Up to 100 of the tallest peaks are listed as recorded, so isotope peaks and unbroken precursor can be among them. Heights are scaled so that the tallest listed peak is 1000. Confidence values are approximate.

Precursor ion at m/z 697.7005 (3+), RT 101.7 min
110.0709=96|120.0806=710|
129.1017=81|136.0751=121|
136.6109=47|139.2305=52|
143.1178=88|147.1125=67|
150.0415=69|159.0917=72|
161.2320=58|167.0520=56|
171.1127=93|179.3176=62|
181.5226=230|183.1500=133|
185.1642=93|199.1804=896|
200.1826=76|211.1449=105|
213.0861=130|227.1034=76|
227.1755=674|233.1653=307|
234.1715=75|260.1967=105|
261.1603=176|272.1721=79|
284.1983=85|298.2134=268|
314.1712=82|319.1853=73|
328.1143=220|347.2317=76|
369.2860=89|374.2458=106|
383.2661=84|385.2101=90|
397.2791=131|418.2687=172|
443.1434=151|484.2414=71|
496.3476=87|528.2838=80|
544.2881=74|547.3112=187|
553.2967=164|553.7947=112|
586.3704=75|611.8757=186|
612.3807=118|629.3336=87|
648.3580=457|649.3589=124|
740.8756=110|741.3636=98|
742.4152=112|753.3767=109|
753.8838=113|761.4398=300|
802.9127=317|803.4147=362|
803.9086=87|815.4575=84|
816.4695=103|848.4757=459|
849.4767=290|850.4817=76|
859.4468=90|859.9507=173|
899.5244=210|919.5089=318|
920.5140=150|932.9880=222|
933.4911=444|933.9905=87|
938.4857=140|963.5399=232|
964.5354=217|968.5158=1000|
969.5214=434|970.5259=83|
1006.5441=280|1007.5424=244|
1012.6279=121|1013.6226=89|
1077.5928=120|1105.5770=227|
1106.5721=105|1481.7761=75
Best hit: ILAVVDPDDFSASLTEASLK
Match confidence: high
Alternative assignments: n/a
Elemental formula: C93H151N21O33
Protein: Pyridine nucleotide-disulfide oxidoreductase domain-containing protein (TGME49_261030, S8F4E0)
Protein positions: 472-491
Measured neutral mass: 2090.080 Da
Explained peaks: 147.1125 is y1, 260.1967 is y2, 347.2317 is y3, 418.2687 is y4, 547.3112 is y5, 648.3580 is y6, 761.4398 is y7, 848.4757 is y8, 919.5089 is y9, 1006.5441 is y10, 740.8756 is y14++, 227.1755 is b2, 298.2134 is b3, 397.2791 is b4, 496.3476 is b5, 938.4857 is b9, 129.1017 is y1-H2O, 199.1804 is a2, 369.2860 is a4, 284.1983 is int. LAV, 314.1712 is int. VVD, 328.1143 is int. DPD, 383.2661 is int. LAVV, 385.2101 is int. AVVD, 443.1434 is int. DPDD, 120.0806 is immonium F, 200.1826 is a2 M+1, 649.3589 is y6 M+1, 849.4767 is y8 M+1, 850.4817 is y8 M+2, 920.5140 is y9 M+1, 1007.5424 is y10 M+1

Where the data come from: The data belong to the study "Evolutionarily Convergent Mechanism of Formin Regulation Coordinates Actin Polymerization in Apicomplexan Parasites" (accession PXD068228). In terms of species, the sample is from Toxoplasma gondii ME49. Recorded for this sample: strain: ME49; extract: in-gel tryptic digest. Proteins were subjected to digestion with trypsin. Spectra from Orbitrap Eclipse.